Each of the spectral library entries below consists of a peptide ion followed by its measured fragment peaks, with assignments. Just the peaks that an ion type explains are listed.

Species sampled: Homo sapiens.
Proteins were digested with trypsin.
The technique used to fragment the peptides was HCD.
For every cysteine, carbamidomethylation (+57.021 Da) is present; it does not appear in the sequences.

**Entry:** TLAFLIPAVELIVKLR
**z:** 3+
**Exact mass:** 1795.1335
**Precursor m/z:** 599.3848
mz=102.055 int=6 (imm. E)
mz=120.081 int=21 (imm. F)
mz=141.102 int=9 (int(PA-CO))
mz=169.097 int=21 (int(PA))
mz=175.120 int=7 (y1)
mz=187.144 int=100 (a2)
mz=191.118 int=15 (int(AF-CO))
mz=197.129 int=3 (b2-H2O)
mz=199.180 int=9 (int(LI-CO))
mz=201.124 int=4 (int(VE-CO))
mz=215.139 int=39 (b2)
mz=219.113 int=32 (int(AF))
mz=227.175 int=4 (int(LI))
mz=229.118 int=4 (int(VE))
mz=233.166 int=9 (int(FL-CO))
mz=261.159 int=8 (int(FL))
mz=268.166 int=9 (b3-H2O)
mz=286.175 int=12 (b3)
mz=332.196 int=27 (int(LAF))
mz=397.209 int=7 (int(PAVE))
mz=416.298 int=4 (y3)
mz=510.291 int=8 (int(PAVEL))
mz=515.366 int=9 (y4)
mz=569.371 int=23 (y10²⁺)
mz=623.377 int=3 (int(PAVELI))
mz=625.912 int=4 (y11²⁺)
mz=628.451 int=12 (y5)
mz=741.533 int=12 (y6)
mz=870.573 int=15 (y7)
mz=969.641 int=11 (y8)
mz=1040.691 int=9 (y9)
mz=1137.736 int=53 (y10)
mz=1250.809 int=2 (y11)
Assignment confidence: secure